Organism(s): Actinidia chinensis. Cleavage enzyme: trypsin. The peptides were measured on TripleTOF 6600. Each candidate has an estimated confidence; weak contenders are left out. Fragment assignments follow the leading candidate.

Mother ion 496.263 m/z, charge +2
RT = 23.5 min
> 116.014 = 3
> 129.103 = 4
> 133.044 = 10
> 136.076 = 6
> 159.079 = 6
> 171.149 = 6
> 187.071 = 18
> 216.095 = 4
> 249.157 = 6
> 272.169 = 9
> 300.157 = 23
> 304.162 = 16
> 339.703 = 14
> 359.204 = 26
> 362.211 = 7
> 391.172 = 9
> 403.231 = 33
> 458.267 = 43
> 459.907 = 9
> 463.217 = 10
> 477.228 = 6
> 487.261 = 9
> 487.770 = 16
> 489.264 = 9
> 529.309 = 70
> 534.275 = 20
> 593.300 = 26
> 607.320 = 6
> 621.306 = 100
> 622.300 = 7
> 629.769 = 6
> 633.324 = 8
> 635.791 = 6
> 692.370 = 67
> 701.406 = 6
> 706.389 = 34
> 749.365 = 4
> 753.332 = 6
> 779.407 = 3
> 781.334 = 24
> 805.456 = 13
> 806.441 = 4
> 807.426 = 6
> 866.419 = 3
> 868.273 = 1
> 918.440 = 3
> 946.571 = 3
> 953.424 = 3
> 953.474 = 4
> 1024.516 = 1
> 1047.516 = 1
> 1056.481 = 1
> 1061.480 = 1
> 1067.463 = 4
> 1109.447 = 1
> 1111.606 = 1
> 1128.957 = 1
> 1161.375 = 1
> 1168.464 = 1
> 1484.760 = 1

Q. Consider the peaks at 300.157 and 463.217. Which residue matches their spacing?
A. Subtraction gives 163.060, which matches the residue mass of tyrosine (Y) (163.063).

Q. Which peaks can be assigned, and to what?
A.
| m/z | ion |
|---|---|
| 272.169 | y2 |
| 359.204 | y3 |
| 458.267 | y4 |
| 529.309 | y5 |
| 692.370 | y6 |
| 805.456 | y7 |
| 403.231 | y7^2 |
| 187.071 | b2 |
| 300.157 | b3 |
| 463.217 | b4 |
| 633.324 | b6 |
| 159.079 | a2 |
| 487.261 | p-18^2 |
| 136.076 | Y immonium |

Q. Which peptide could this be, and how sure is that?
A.
- GELYAVSPR [99%]

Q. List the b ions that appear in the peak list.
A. b2, b3, b4 and b6.

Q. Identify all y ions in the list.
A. y2, y3, y4, y5, y6 and y7.